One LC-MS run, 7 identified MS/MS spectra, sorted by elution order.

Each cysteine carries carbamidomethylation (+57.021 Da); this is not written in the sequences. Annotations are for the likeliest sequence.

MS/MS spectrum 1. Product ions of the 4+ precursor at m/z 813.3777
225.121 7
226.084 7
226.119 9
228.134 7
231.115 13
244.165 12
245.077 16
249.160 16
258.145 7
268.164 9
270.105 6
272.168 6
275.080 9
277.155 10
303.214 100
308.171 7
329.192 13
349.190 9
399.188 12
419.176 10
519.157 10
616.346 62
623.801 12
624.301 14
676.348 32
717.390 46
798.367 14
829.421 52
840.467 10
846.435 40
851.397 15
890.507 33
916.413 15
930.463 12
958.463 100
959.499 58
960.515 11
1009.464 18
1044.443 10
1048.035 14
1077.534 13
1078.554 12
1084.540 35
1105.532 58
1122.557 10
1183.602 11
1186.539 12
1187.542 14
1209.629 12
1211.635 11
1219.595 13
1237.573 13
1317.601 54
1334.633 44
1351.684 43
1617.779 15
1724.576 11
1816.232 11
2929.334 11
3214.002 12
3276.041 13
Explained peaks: 303.214 (y2); 616.346 (y5); 717.390 (y6); 846.435 (y7); 959.499 (y8); 1219.595 (y10); 1334.633 (y11); 1617.779 (y14); 231.115 (b2); 1317.601 (b23++); 829.421 (y7-NH3); 399.188 (internal PVSD)
Proposed sequence: MVDENCVGFDHTVKPVSDMELETPTDKR isolated at M+1 (0.85) or MVDEN[+0.9840]CVGFDHTVKPVSDMELETPTDKR (0.05)
The extra dalton could be deamidation or an isotope peak.
Mods: only the fixed ones
Calculated monoisotopic mass: 3248.4788 Da
Intensity explained: 39%
Cleavages seen: 9 of 27
Organism: Homo sapiens

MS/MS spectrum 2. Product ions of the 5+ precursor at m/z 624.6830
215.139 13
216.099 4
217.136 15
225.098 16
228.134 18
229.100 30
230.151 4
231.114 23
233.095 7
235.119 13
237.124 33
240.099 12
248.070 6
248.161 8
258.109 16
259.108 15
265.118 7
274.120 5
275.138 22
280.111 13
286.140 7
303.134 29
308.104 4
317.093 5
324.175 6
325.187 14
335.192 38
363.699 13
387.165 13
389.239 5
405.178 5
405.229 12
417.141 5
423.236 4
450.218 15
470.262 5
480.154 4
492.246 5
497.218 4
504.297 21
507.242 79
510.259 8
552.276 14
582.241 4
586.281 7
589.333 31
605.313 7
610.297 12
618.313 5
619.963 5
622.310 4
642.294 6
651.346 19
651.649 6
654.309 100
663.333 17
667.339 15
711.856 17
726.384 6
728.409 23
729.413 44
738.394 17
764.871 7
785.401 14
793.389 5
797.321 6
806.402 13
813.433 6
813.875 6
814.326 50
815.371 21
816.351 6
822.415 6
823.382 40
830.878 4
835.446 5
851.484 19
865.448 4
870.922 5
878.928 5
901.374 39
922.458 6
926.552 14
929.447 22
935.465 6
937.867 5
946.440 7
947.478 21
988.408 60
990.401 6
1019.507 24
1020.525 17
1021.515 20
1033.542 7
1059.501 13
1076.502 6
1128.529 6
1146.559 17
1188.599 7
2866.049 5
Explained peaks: 248.161 (y2); 335.192 (y3); 450.218 (y4); 507.242 (y5); 654.309 (y6); 901.374 (y8); 988.408 (y9); 785.401 (b14++); 935.465 (b16++); 230.151 (y2-H2O); 797.321 (y7-NH3); 324.175 (b3-H2O); 1020.525 (b9-H2O); 1021.515 (b9-NH3); 325.187 (internal PNL); 480.154 (internal CFGD)
Proposed sequence: LPMPNLKDELHHSGWNTCSSCFGDSTK isolated at M+1 (0.90)
Mods: only the fixed ones
Calculated monoisotopic mass: 3117.3743 Da
Intensity explained: 29%
Cleavages seen: 9 of 26
Organism: Homo sapiens
Probable second peptide in the scan: LKDHMLIPVSMSELEK, 3+, precursor 624.00. Ions: 389.239 (y3); 605.313 (y5); 738.394 (b6); 851.484 (b7); 922.458 (y8); 1019.507 (y9)

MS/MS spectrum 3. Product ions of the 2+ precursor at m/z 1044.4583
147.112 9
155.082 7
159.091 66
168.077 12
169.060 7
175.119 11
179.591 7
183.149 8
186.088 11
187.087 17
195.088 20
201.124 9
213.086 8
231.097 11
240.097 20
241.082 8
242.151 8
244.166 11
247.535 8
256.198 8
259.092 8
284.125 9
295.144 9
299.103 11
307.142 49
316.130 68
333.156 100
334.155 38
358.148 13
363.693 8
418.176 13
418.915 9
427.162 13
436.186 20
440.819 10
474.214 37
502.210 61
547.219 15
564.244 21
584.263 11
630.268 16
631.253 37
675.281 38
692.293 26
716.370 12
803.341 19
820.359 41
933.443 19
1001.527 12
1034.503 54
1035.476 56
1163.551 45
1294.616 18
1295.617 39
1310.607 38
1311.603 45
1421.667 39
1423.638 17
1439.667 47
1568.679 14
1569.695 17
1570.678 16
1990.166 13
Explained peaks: 147.112 (y1); 307.142 (y2); 436.186 (y3); 564.244 (y4); 692.293 (y5); 820.359 (y6); 933.443 (y7); 1034.503 (y8); 1163.551 (y9); 1310.607 (y10); 1439.667 (y11); 1568.679 (y12); 186.088 (b2); 333.156 (b3); 418.176 (y3-H2O); 547.219 (y4-NH3); 675.281 (y5-NH3); 803.341 (y6-NH3); 168.077 (b2-H2O); 169.060 (b2-NH3); 316.130 (b3-NH3); 502.210 (b4-NH3); 630.268 (b5-H2O); 631.253 (b5-NH3); 213.086 (internal ET-H2O); 231.097 (internal ET); 241.082 (internal EE-H2O); 242.151 (internal LQ); 259.092 (internal EE); 334.155 (internal FW); 159.091 (immonium W); 1311.603 (y10 isotope); 1569.695 (y12 isotope)
Proposed sequence: QGFWEEFETLQQQECK isolated at M+1 (0.90)
Mods: only the fixed ones
Calculated monoisotopic mass: 2085.9102 Da
Intensity explained: 67%
Cleavages seen: 14 of 15
Organism: Homo sapiens

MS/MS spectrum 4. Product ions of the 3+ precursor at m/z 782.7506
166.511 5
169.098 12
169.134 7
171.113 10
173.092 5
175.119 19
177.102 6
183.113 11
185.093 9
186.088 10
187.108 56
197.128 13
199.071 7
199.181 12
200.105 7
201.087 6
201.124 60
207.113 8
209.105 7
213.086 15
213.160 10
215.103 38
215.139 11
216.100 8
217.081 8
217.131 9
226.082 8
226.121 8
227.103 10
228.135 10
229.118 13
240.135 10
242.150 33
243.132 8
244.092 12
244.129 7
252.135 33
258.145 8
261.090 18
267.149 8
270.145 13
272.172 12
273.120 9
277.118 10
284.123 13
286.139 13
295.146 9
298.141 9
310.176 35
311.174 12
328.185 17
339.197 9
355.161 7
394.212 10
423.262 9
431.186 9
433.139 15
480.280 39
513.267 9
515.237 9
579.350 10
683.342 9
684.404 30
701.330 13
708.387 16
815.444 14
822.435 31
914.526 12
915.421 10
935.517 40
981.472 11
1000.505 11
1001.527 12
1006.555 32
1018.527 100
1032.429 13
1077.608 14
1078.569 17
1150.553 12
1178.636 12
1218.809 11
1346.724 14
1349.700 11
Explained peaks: 310.176 (y2); 423.262 (y3); 480.280 (y4); 579.350 (y5); 708.387 (y6); 822.435 (y7); 935.517 (y8); 1006.555 (y9); 1178.636 (y11); 1346.724 (y13); 215.103 (b2); 328.185 (b3); 683.342 (b7-H2O); 187.108 (a2); 244.129 (internal ATA); 252.135 (internal PAT-H2O); 270.145 (internal PAT); 273.120 (internal SGQ); 286.139 (internal EVG)
Proposed sequence: DVLQSASGQLPATAALNEVGIYK isolated at M+1 (0.90)
Mods: none
Calculated monoisotopic mass: 2344.2274 Da
Intensity explained: 34%
Cleavages seen: 12 of 22
Organism: Homo sapiens

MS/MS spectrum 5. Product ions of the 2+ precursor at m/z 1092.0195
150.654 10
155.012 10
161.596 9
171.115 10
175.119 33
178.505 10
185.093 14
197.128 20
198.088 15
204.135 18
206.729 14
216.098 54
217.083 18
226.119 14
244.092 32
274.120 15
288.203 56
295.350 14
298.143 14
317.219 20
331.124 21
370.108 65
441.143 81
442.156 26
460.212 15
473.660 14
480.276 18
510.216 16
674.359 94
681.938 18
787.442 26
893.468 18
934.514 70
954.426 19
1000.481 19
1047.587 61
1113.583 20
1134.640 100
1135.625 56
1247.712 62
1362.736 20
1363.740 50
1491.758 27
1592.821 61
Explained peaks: 175.119 (y1); 288.203 (y2); 674.359 (y6); 787.442 (y7); 934.514 (y8); 1047.587 (y9); 1134.640 (y10); 1247.712 (y11); 1362.736 (y12); 1592.821 (y14); 216.098 (b2); 331.124 (b3); 198.088 (b2-H2O); 442.156 (b4-H2O); 171.115 (internal LG); 244.092 (internal QD)
Proposed sequence: SQDQ[+0.9840]MTEDLSLFLGNNTIR (0.90) or SQDQMTEDLSLFLGNNTIR isolated at M+1 (0.05)
The extra dalton could be deamidation or an isotope peak.
Mods: deamidation on Q4
Calculated monoisotopic mass: 2182.0212 Da
Intensity explained: 54%
Cleavages seen: 12 of 18
Organism: Homo sapiens

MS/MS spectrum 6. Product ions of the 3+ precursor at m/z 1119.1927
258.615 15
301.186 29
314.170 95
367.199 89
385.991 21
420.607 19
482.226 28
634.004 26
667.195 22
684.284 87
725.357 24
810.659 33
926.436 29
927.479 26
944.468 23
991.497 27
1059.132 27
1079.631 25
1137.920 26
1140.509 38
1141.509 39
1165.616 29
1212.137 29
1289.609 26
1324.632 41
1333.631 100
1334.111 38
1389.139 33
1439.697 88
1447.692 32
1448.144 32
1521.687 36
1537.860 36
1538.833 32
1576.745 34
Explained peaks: 367.199 (y3); 482.226 (y4); 684.284 (y6); 1140.509 (y10); 1576.745 (y14); 1289.609 (y22++); 1447.692 (y25++); 314.170 (b3); 1141.509 (y10 isotope)
Proposed sequence: AELFTQSCADLDKWLHGLESQIQSDDYGK isolated at M+1 (0.85)
Mods: only the fixed ones
Calculated monoisotopic mass: 3353.5510 Da
Intensity explained: 35%
Cleavages seen: 8 of 28
Organism: Homo sapiens

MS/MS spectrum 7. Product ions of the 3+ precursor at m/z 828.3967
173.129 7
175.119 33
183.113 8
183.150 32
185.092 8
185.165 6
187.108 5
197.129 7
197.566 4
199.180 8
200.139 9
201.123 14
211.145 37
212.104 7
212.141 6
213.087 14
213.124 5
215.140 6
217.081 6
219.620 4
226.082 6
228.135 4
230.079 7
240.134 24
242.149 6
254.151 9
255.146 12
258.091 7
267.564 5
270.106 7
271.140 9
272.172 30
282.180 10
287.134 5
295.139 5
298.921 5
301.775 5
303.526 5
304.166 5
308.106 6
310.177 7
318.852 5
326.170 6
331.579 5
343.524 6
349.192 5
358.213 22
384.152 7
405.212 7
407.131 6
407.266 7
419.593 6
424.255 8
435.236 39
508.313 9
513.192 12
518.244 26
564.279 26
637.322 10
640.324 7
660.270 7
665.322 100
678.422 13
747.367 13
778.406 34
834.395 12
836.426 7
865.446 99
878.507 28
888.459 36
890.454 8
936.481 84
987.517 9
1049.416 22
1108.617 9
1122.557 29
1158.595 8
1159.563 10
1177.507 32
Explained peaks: 175.119 (y1); 272.172 (y2); 435.236 (y3); 564.279 (y4); 665.322 (y5); 778.406 (y6); 865.446 (y7); 936.481 (y8); 1122.557 (y9); 282.180 (b3); 255.146 (y2-NH3); 173.129 (internal SL-CO); 183.113 (internal SL-H2O); 183.150 (internal IP-CO); 185.092 (internal PD-CO); 197.129 (internal LT-H2O); 201.123 (internal SL); 211.145 (internal IP); 213.087 (internal PD); 215.140 (internal LT); 308.106 (internal FC); 358.213 (internal PLF); 384.152 (internal PDGN); 513.192 (internal PDGNE); 518.244 (internal PLFC)
Proposed sequence: AIPLFCFPDGNEWASLTEYPR (0.99)
Mods: only the fixed ones
Calculated monoisotopic mass: 2482.1627 Da
Intensity explained: 59%
Cleavages seen: 10 of 20
Organism: Homo sapiens

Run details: The biological material was derived from Homo sapiens. Sample conditions: material: colon mucosa biopsy; clinical group: rheumatoid arthritis, gastrointestinal healthy; method: label-free LC-MS/MS, Q Exactive Plus, positive DDA. The proteins had been digested by trypsin. The fragments were produced by HCD.